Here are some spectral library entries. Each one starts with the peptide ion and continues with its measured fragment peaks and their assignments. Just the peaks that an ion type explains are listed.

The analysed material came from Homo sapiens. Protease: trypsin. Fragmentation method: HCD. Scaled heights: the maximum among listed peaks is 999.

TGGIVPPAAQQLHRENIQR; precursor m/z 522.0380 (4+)
mass=110.071, height=126 Imm-H;
mass=159.076, height=175 b2;
mass=175.119, height=171 y1;
mass=216.097, height=280 b3;
mass=228.134, height=106 internal-GGI;
mass=301.186, height=213 a4;
mass=329.181, height=156 b4;
mass=408.230, height=212 y6++;
mass=553.300, height=599 y14+++;
mass=696.875, height=241 y11++;
mass=732.393, height=301 y12++;
mass=772.402, height=149 y13-NH3++;
mass=780.919, height=999 y13++;
mass=798.426, height=108 y6-NH3;
mass=815.454, height=499 y6;
mass=829.445, height=413 y14++
Confidence: 99%

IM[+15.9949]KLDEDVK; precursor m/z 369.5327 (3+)
mass=228.171, height=111 y2-H2O;
mass=246.181, height=999 y2;
mass=325.223, height=90 b3-CH4SO;
mass=360.103, height=111 internal-DED;
mass=389.219, height=59 b3;
mass=422.207, height=51 b7-H2O++;
mass=423.731, height=48 y7++;
mass=431.206, height=126 b7++;
mass=465.251, height=367 y8-CH4SO++;
mass=472.241, height=57 y4-H2O;
mass=473.188, height=117 internal-LDED;
mass=490.250, height=164 y4;
mass=497.249, height=495 y8++;
mass=504.247, height=141 internal-M[+15.9949]KLD;
mass=605.274, height=293 y5;
mass=718.364, height=509 y6;
mass=846.452, height=51 y7
Confidence: 99%

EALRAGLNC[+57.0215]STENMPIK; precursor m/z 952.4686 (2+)
mass=104.053, height=43 Imm-M;
mass=129.102, height=146 y1-H2O;
mass=130.086, height=138 y1-NH3;
mass=147.112, height=327 y1;
mass=183.149, height=273 internal-PI-CO;
mass=211.144, height=181 internal-PI;
mass=260.196, height=90 y2;
mass=339.238, height=54 y3-H2O;
mass=342.184, height=49 internal-MPI;
mass=357.248, height=999 y3;
mass=470.271, height=113 b4;
mass=488.289, height=148 y4;
mass=541.306, height=40 b5;
mass=578.282, height=54 b11-H2O++;
mass=602.332, height=120 y5;
mass=642.801, height=56 b12-H2O++;
mass=651.807, height=55 b12++;
mass=708.826, height=102 b13++;
mass=711.414, height=66 b7;
mass=731.374, height=51 y6;
mass=765.343, height=53 b14-H2O++;
mass=774.349, height=168 b14++;
mass=825.457, height=99 b8;
mass=887.947, height=103 y16++;
mass=943.463, height=278 prec-H2O++;
mass=985.485, height=82 b9;
mass=1072.514, height=76 b10;
mass=1173.562, height=72 b11;
mass=1274.609, height=73 a12;
mass=1302.608, height=186 b12;
mass=1363.633, height=53 y12;
mass=1416.648, height=243 b13;
mass=1519.694, height=435 a14;
mass=1529.677, height=39 b14-H2O;
mass=1530.676, height=49 b14-NH3;
mass=1547.689, height=434 b14
Confidence: 99%